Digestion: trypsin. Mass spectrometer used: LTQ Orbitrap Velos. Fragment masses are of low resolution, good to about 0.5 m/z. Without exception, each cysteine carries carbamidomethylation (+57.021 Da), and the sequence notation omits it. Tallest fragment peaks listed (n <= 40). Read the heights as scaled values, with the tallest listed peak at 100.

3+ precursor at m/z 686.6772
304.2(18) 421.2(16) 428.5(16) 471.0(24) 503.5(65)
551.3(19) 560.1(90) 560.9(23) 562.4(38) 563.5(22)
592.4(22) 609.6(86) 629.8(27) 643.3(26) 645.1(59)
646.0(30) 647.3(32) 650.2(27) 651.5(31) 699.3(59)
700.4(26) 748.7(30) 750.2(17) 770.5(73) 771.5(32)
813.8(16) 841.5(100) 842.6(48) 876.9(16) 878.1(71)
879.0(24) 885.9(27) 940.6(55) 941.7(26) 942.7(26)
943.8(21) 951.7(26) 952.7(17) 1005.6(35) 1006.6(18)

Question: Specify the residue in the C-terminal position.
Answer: Arginine, R.

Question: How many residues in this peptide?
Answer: The peptide is 17 residues long.

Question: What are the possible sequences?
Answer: RPPPNWQEIVAAHEEER [firm]

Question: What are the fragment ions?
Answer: [(304.2, "y2"), (699.3, "y5"), (770.5, "y6"), (841.5, "y7"), (421.2, "y7++"), (940.6, "y8"), (471.0, "y8++"), (951.7, "y16++"), (1005.6, "b8"), (503.5, "b8++"), (560.1, "b9++"), (609.6, "b10++"), (645.1, "b11++"), (813.8, "b14++"), (878.1, "b15++"), (562.4, "y4 or b5"), (942.7, "b16++ or y16-H2O++"), (700.4, "y5 isotope"), (771.5, "y6 isotope"), (842.6, "y7 isotope"), (941.7, "y8 isotope"), (1006.6, "b8 isotope")]